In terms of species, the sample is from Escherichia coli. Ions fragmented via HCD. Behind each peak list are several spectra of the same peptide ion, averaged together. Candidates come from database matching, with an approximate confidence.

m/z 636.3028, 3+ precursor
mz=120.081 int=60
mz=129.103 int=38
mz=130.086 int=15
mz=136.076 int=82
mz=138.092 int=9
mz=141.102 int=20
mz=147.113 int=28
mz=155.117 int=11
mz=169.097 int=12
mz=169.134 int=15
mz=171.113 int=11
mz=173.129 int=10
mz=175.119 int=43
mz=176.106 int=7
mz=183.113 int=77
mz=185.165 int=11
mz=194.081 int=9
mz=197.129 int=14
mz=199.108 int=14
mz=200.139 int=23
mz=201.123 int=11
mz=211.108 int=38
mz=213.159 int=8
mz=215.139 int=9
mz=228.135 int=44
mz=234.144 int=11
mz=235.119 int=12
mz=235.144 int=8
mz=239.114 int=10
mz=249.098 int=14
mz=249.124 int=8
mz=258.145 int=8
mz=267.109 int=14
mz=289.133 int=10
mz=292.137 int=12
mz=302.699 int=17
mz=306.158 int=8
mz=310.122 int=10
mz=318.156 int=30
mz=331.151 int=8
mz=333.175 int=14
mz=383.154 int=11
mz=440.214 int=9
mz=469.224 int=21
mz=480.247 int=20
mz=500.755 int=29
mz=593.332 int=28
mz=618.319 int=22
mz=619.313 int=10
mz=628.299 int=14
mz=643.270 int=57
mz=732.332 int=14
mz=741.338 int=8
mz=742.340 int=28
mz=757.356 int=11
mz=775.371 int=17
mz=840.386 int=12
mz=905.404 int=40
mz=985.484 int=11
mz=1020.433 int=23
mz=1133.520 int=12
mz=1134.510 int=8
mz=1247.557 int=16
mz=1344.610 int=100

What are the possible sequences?
LNPTHPNIDYVM(+43.01)YMR
How sure: near certain

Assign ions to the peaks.
1344.610  y10
136.076  Imm-Y
643.270  y4
228.135  b2
175.119  y1
905.404  y6
211.108  b2-17
742.340  y5
1020.433  y7
200.139  a2
469.224  y3
1247.557  y9
732.332  y11-18(2+)
199.108  internal-PT
235.119  y3(2+)
840.386  y13(2+)
1133.520  y8
985.484  b9-17
171.113  internal-PT-28
289.133  y2-17
239.114  internal-TH
440.214  internal-PNID
306.158  y2
741.338  y11(2+)
1134.510  y8 iso1